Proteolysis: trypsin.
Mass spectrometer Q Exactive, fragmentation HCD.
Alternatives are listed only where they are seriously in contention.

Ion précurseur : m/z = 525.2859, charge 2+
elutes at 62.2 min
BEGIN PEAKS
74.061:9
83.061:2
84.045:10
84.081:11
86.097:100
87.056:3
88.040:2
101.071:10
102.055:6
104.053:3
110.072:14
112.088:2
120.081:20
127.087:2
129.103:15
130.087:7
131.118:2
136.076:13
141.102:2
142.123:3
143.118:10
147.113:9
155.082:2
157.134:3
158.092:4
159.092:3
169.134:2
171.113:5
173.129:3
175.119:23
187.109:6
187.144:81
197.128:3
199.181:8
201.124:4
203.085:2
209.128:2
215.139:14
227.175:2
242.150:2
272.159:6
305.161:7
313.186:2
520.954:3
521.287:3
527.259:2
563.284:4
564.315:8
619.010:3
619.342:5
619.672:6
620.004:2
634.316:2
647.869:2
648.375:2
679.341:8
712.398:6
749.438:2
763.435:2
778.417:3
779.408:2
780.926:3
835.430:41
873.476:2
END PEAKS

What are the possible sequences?
TIGVDFLER (0.99)

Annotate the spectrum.
74.06	a1
84.05	immonium E-H2O
86.10	immonium L/I
88.04	immonium D
102.06	immonium E
112.09	immonium R-NH3
120.08	immonium F
143.12	internal-IG-CO
158.09	y1-NH3
171.11	internal-IG
175.12	y1
187.14	a2
197.13	b2-H2O
215.14	b2
272.16	b3
564.32	y4
679.34	y5
778.42	y6
835.43	y7

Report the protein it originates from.
Ras-related protein Rab-23 (RAB23, Q9ULC3, Homo sapiens), residues 41 to 49 (other genes whose proteins hold it: 1).

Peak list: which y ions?
y1, y4, y5, y6 and y7.

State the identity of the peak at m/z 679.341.
Ion: y5. m/z: 679.341. Corresponds to the last 5 residues (DFLER), charge 1+.

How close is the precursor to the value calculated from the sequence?
Calculation gives m/z 525.2849, hence an error of +1.8 ppm.